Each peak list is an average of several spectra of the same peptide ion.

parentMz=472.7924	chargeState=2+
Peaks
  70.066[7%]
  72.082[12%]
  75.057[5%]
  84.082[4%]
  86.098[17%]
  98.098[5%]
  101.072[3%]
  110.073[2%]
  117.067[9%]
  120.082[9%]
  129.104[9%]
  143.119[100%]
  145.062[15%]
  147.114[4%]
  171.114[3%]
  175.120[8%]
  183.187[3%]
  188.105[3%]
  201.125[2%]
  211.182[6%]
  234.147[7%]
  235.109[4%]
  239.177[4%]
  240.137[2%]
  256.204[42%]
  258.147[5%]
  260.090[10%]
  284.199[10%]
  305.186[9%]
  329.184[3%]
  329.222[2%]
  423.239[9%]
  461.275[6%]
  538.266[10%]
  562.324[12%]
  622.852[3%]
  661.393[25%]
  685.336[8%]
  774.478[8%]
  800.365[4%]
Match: (+57.02)-ILVTGVASK - secure
Elemental formula: C42H77N11O13 | Intensity explained: 69% | Order taken from the database: G5-V6
Fragment assignments: 72.082 (imm. V), 84.082 (imm. K-NH3), 86.098 (imm. L/I), 129.104 (y(1)-H2O), 143.119 (a(1)), 147.114 (y(1)), 171.114 (b(1)), 201.125 (internal-VT), 234.147 (y(2)), 240.137 (internal-VTG-H2O), 256.204 (a(2)), 258.147 (internal-VTG), 284.199 (b(2)), 305.186 (y(3)), 329.184 (internal-TGVA), 461.275 (y(5)), 562.324 (y(6)), 661.393 (y(7)), 774.478 (y(8))

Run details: Organism: Escherichia coli. Ions fragmented via HCD.